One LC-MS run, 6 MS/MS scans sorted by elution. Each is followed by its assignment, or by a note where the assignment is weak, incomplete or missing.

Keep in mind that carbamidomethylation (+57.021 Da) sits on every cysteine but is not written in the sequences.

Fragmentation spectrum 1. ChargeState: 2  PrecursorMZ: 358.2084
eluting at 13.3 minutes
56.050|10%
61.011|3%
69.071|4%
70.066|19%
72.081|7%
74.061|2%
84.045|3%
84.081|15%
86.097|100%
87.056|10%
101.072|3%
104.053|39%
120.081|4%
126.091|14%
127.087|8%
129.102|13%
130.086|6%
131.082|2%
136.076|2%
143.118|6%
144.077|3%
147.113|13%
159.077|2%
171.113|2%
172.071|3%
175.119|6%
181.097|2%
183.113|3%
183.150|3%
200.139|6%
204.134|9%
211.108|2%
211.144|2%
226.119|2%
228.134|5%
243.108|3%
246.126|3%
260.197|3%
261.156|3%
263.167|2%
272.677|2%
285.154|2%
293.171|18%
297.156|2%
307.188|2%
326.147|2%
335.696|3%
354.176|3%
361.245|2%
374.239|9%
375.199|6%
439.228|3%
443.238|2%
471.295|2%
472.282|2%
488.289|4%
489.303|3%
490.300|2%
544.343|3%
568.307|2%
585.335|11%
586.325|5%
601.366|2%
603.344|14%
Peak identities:
ion	m/z
y1	147.113
y2	261.156
y3	374.239
y5	544.343
y5 2+	272.677
y6	601.366
b2	172.071
y1-H2O	129.102
y1-NH3	130.086
a1	87.056
a2	144.077
int. GGI	228.134
immonium K-NH3	84.081
immonium L/I	86.097
Hits:
* NGGILNK (doubtful, 20%)
* NGGIINK (doubtful, 20%)
* NIQVGGK (doubtful, 15%)
Measured neutral mass: 714.402 Da

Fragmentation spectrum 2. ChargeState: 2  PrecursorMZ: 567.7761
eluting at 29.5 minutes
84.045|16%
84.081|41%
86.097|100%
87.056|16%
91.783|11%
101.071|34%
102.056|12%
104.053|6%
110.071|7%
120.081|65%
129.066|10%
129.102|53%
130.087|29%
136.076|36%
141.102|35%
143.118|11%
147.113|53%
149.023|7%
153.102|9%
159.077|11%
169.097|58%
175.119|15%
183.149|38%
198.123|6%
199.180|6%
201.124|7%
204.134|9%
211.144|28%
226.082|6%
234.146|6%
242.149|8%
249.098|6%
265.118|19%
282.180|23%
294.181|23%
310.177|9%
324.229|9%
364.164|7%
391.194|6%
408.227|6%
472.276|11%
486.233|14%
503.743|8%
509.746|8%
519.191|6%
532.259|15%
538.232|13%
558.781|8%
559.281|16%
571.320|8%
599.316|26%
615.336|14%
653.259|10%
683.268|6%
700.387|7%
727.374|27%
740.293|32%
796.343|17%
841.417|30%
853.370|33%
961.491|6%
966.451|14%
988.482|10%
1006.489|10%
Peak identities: no assignments
Hits: unidentified
Measured neutral mass: 1133.538 Da
Seems to contain ions of: REEAIQNFK, charge 2, m/z 567.80; its peaks: y1 147.113, y2 294.181, y3 408.227, b4 486.233, b5 599.316, b6 727.374, b7 841.417, b8 988.482

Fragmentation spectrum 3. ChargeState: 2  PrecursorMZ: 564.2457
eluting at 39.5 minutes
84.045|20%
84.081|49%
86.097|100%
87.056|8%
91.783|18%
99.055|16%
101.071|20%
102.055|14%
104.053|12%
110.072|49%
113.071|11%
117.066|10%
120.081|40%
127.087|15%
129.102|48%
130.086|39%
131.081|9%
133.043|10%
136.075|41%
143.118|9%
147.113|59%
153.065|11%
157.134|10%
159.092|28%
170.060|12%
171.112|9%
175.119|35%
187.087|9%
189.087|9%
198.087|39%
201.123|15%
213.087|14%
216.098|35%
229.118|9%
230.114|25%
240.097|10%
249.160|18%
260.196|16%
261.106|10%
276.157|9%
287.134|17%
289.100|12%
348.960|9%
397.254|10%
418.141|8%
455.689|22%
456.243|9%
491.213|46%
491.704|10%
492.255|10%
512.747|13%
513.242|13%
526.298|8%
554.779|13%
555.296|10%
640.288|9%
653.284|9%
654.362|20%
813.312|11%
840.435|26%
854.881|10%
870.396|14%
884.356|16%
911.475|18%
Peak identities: no assignments
Hits: no peptide assigned
Measured neutral mass: 1126.477 Da
Seems to contain ions of: GSAAWQEHLK, charge 2, m/z 563.79; its peaks: y1 147.113, b3 216.098, y2 260.196, b4 287.134, y3 397.254, y4 526.298, y6 840.435, y7 911.475

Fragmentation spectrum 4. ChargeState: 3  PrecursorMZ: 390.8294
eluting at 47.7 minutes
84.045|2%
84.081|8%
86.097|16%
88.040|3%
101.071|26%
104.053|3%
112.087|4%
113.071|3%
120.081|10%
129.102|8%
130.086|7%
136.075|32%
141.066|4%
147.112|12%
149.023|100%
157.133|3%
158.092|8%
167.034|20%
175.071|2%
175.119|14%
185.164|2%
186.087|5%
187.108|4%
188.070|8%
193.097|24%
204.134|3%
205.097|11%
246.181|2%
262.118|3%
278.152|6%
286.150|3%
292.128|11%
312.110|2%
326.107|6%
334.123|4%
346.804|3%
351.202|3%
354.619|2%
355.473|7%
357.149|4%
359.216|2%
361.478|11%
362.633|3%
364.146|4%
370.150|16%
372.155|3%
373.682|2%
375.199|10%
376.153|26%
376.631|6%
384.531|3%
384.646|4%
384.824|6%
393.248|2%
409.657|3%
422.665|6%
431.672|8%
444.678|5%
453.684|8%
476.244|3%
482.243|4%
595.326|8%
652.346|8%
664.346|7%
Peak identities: no assignments
Hits: unknown
Measured neutral mass: 1169.466 Da

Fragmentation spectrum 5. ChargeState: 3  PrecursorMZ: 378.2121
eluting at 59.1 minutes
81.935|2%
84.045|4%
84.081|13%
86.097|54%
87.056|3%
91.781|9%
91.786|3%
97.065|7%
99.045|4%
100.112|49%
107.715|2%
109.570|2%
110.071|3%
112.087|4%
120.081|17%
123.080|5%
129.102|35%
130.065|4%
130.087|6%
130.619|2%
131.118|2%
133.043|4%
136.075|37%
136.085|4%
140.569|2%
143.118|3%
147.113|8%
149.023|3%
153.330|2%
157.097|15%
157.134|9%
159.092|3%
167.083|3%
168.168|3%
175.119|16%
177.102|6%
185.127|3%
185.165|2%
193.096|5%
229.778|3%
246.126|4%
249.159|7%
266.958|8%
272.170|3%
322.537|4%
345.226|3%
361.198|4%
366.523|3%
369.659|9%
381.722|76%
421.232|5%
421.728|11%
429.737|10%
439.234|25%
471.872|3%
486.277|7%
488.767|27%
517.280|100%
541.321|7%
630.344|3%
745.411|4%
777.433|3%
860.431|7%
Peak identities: no assignments
Hits: unknown
Measured neutral mass: 1131.614 Da

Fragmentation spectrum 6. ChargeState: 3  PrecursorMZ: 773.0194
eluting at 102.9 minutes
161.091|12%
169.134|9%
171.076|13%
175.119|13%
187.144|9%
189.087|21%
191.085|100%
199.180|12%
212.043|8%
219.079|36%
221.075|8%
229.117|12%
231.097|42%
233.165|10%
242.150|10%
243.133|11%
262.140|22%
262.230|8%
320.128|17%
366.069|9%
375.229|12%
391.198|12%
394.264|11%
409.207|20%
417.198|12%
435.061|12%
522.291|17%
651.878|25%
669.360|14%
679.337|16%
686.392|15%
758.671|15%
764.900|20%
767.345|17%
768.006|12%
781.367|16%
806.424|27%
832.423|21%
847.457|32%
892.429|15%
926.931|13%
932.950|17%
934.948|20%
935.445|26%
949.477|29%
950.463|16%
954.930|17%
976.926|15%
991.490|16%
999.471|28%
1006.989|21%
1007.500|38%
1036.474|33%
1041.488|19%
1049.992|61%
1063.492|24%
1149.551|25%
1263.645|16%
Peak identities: no assignments
Hits: not identified
Measured neutral mass: 2316.036 Da

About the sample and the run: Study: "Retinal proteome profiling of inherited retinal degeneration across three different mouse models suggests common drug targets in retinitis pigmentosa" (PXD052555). The sample comes from Mus musculus. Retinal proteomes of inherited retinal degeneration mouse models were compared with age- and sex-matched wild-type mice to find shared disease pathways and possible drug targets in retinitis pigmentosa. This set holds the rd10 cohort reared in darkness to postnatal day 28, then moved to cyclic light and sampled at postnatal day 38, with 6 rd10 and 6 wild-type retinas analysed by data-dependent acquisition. The sample: material: retina; genotype: Pde6b rd10 homozygous; health: retinitis pigmentosa model; time: postnatal day 38; setting: dark rearing to postnatal day 28, then cyclic light rearing for 9 days; sex: male. The protease used was trypsin. Recorded with HCD fragmentation (instrument: Q Exactive).